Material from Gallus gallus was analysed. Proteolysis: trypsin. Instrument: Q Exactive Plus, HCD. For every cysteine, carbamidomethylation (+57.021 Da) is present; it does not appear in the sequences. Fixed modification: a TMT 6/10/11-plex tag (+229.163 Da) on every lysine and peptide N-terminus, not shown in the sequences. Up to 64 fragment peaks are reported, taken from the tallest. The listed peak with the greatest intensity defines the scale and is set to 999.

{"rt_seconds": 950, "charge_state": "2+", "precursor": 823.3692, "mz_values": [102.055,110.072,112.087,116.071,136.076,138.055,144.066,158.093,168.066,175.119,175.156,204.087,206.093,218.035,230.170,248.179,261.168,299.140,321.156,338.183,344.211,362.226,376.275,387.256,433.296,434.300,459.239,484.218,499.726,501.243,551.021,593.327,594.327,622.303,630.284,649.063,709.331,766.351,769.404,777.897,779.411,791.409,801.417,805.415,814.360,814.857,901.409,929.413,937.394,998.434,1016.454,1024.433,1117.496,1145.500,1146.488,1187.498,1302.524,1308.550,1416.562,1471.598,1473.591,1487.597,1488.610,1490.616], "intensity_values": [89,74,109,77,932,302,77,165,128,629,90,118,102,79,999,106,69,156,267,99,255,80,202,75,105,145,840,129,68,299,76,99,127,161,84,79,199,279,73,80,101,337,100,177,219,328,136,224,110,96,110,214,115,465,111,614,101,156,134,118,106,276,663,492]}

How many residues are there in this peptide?
The peptide has 11 residues.

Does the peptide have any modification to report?
No modifications to list.

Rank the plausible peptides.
{"NDYSGYSEYYR": "99%"}

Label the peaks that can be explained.
175.119 is y1 +R; 338.183 is y2 +Y; 501.243 is y3 +Y; 630.284 is y4 +E; 937.394 is y7 +GYS; 1024.433 is y8 +S; 1187.498 is y9 +Y; 1302.524 is y10 +D; 344.211 is b1 +N; 459.239 is b2 +D; 622.303 is b3 +Y; 709.331 is b4 +S; 766.351 is b5 +G; 929.413 is b6 +Y; 1016.454 is b7 +S; 1145.500 is b8 +E; 1308.550 is b9 +Y; 1471.598 is b10 +Y; 158.093 is y1-NH3; 321.156 is y2-NH3; 484.218 is y3-NH3; 998.434 is b7-H2O; 1117.496 is a8; 814.360 is precursor-H2O++; 814.857 is precursor-NH3++; 102.055 is E immonium; 112.087 is R-NH3 immonium; 136.076 is Y immonium; 230.170 is whole tag

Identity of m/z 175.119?
That peak, m/z 175.119, is y1: the last residue (R), charge 1+.

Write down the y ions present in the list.
y1, y2, y3, y4, y7, y8, y9 and y10.